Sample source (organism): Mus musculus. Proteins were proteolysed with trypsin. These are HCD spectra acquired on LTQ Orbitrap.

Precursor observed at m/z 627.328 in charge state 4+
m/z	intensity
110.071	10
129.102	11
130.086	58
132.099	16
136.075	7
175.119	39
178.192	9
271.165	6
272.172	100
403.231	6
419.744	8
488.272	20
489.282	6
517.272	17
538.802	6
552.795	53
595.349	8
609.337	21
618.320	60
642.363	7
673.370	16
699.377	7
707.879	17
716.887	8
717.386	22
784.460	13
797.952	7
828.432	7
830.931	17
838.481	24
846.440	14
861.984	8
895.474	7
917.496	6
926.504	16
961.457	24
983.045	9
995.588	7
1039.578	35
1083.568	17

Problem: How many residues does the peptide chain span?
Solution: Length: 21 residues.

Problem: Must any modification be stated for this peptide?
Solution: Yes. To be listed: dimethylation on the N-terminus and dimethylation on K3.

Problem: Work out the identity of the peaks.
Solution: 175.119: y1, 403.231: y3, 517.272: y4, 618.320: y5, 717.386: y6, 846.440: y7, 961.457: y8, 642.363: b5, 838.481: b7, 419.744: b7^2, 488.272: b8^2, 552.795: b9^2, 609.337: b10^2, 673.370: b11^2, 716.887: b12^2, 830.931: b14^2, 895.474: b15^2, 699.377: y6-H2O, 828.432: y7-H2O, 707.879: b12-H2O^2, 129.102: a1, 110.071: Imm-H

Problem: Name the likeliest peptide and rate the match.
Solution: [Dimethyl]-QQK[Dimethyl]SNPVHEIQSLDEVTNLDR
Confidence in the match: good, 90%

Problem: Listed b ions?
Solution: b5, b7, b8, b9, b10, b11, b12, b14 and b15.